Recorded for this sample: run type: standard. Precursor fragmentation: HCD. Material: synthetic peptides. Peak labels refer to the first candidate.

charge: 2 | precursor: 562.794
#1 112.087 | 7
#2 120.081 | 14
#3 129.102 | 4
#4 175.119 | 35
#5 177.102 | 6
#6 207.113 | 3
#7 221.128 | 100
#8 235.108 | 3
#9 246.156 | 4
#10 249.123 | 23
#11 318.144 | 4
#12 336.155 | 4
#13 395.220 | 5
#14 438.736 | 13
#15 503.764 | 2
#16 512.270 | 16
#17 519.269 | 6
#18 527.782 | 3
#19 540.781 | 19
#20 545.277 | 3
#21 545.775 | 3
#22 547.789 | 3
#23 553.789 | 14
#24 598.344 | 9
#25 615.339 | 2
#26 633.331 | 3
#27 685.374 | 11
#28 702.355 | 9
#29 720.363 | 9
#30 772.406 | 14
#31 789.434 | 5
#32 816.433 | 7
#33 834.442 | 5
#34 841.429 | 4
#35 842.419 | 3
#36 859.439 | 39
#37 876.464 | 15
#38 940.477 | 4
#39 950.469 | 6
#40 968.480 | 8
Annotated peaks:
175.119	y1
789.434	y7
395.220	y7^2
876.464	y8
438.736	y8^2
512.270	y9^2
249.123	b2
336.155	b3
950.469	b9
598.344	y5-NH3
685.374	y6-NH3
772.406	y7-NH3
859.439	y8-NH3
318.144	b3-H2O
221.128	a2
553.789	precursor-H2O^2
207.113	FS-CO internal
235.108	FS internal
112.087	R-NH3 immonium
120.081	F immonium
Candidate sequences: {"TFSSSGNLRR": 0.90}
Mods: none
Molecular formula: C46H77N17O16
Backbone bonds with an ion: 4 of 9
Measured neutral mass: 1123.573 Da